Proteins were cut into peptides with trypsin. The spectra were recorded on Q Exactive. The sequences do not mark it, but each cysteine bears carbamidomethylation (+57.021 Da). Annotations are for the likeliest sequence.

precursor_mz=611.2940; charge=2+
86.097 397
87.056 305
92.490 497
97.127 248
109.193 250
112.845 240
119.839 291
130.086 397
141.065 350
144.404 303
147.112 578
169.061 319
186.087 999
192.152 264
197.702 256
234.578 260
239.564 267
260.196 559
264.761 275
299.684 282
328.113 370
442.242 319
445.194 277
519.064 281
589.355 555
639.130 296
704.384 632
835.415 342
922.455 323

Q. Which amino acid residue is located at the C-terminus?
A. K (lysine).

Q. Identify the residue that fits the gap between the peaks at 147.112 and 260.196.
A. Taking the difference yields 113.084, in agreement with leucine or isoleucine (L/I), residue mass 113.084.

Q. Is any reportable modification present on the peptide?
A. No, none.

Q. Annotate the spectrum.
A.
mz,ion
147.112,y1 +K
260.196,y2 +L
589.355,y5 +TEV
704.384,y6 +D
835.415,y7 +M
922.455,y8 +S
186.087,b2 +AN
130.086,y1-17
169.061,b2-17
445.194,internal-DTEV
86.097,imm. L/I
87.056,imm. N

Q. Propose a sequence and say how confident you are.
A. ANNSMDTEVLK
How sure: 0.99

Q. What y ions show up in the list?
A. y1, y2, y5, y6, y7 and y8.

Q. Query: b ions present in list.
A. b2.

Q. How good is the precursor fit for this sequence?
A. The calculated value is m/z 611.2926, and the resulting error is +2.2 ppm.

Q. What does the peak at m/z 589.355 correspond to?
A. Peak at m/z 589.355, assigned y5: the last 5 residues (TEVLK), charge 1+.